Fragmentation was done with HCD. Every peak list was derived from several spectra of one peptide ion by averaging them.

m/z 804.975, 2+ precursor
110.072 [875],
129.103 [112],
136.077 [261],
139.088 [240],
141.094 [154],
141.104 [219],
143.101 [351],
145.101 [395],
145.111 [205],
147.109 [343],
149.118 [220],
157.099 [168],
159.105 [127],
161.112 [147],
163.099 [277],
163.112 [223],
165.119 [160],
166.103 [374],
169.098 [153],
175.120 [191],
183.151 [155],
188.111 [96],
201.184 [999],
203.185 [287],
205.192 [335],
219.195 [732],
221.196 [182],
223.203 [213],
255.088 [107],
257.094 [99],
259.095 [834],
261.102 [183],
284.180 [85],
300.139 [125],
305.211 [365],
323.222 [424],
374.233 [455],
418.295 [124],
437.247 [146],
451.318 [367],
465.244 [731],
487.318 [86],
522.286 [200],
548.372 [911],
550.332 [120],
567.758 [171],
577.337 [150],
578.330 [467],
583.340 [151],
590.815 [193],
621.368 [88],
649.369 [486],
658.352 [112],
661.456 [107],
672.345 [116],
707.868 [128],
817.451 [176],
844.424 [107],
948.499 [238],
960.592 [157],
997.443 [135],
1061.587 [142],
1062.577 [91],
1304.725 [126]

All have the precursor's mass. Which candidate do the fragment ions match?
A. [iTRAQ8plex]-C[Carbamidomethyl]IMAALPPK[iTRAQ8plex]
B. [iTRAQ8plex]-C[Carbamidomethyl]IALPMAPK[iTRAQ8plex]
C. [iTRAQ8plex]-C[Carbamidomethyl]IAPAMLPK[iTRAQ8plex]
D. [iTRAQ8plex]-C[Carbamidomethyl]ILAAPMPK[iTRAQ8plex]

C fits best. Matched fragment ions of the b and y series: 5 for A, 7 for B, 10 for C and 5 for D.

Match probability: 0.99
Peak assignments:
internal-PAM 300.139
whole tag 305.211
a1 437.247
y1 451.318
b1 465.244
y2 548.372
a2 550.332
b2 578.330
a3 621.368
b3 649.369
y3 661.456
b5 817.451
b6 948.499
y6 960.592
b7 1061.587
b7 isotope 1062.577